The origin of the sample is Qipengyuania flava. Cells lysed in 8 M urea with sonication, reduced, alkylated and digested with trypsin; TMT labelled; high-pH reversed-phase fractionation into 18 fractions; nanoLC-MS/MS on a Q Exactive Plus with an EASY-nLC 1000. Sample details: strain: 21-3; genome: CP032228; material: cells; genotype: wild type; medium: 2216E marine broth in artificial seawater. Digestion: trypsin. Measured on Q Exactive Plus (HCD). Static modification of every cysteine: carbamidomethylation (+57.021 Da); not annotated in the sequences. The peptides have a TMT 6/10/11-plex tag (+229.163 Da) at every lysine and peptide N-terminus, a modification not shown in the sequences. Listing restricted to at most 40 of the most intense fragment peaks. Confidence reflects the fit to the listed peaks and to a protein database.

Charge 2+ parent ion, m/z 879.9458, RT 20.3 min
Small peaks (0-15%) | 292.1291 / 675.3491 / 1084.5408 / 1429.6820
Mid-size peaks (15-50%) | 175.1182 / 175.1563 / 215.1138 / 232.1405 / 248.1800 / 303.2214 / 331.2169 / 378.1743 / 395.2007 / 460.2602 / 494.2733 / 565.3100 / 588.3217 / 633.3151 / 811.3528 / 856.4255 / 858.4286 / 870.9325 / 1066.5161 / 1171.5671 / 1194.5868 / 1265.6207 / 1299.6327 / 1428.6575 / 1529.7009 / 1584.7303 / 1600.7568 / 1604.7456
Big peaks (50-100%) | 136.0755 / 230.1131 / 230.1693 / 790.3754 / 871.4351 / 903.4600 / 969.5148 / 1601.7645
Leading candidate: TEQSDLYQAVYGR
Estimated probability: 99%
Alternatives: none
Modifications: only the fixed ones
Elemental formula: C74[13C]4H120N19[15N]O26
Calculated mass: 1757.8787 Da
Error: -0.9 ppm
Cleavages seen: 12 of 12
Precursor neutral mass: 1757.877 Da
Assigned peaks: 136.08 (Y immonium), 175.12 (y1), 215.11 (y2-NH3), 230.17 (intact tag), 232.14 (y2), 292.13 (internal YQ), 303.22 (a1), 331.22 (b1), 378.17 (y3-NH3), 395.20 (y3), 460.26 (b2), 494.27 (y4), 565.31 (y5), 588.32 (b3), 675.35 (b4), 790.38 (b5), 856.43 (y7), 870.93 (precursor-H2O^2), 871.44 (precursor-NH3^2), 903.46 (b6), 969.51 (y8), 1066.52 (b7), 1084.54 (y9), 1171.57 (y10), 1194.59 (b8), 1265.62 (b9), 1299.63 (y11), 1428.66 (y12)